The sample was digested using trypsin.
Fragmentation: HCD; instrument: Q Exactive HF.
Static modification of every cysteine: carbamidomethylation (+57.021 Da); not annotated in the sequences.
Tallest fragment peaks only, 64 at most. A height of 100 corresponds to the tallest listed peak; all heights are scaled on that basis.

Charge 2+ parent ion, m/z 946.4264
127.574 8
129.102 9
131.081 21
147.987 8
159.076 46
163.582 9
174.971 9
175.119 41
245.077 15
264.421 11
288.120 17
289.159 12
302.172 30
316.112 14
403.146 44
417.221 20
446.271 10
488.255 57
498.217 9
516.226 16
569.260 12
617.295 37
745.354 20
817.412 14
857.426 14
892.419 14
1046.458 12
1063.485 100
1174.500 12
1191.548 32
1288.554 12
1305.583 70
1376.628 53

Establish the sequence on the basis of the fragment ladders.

For the precursor at m/z 946.4264 in charge state 2+, the neutral mass is 1890.838 Da.

Starting from water plus a proton (19.018), the y series reads from the C-terminus:
y1 175.119: +156.101 = R
y2 289.159: +114.040 = N
y3 417.221: +128.062 = Q
y4 488.255: +71.034 = A
y5 617.295: +129.040 = E
y6 745.354: +128.059 = Q
y7 892.419: +147.065 = F
y9 1063.485: +171.066 = tentatively G + N, order unknown
y10 1191.548: +128.063 = Q
y11 1305.583: +114.035 = N
y12 1376.628: +71.045 = A
Spacing between the final y ion and MH+: 515.22 = an unresolved gap

b-ion series, N-terminus onward, starting at 1.007 (a proton):
b2 159.076: +158.069 = tentatively A + S, or G + T, order unknown
b3 288.120: +129.044 = E
b4 403.146: +115.026 = D
b5 516.226: +113.080 = L/I

Sequence with mass gaps: [158.069]EDLANQ[171.066]FQEAQNR. Each L may be isoleucine.

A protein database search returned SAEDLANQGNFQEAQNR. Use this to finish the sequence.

158.069 = SA (calculated 158.069)
171.066 = GN (calculated 171.064)
Whole peptide: calculated 1890.846 Da, measured 1890.838.

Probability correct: 99%
Marked peaks: y(9) 1063.485 | y(11) 1305.583 | y(4) 488.255 | y(12) 1376.628 | b(2) 159.076 | b(4) 403.146 | y(1) 175.119 | y(5) 617.295 | y(10) 1191.548 | a(2) 131.081 | y(6) 745.354 | y(3) 417.221 | b(3) 288.120 | b(5) 516.226 | int(ED) 245.077 | int(AED) 316.112 | y(7) 892.419 | y(11)-NH3 1288.554 | y(9)-NH3 1046.458 | b(6)-H2O 569.260 | y(2) 289.159 | y(10)-NH3 1174.500 | b(5)-H2O 498.217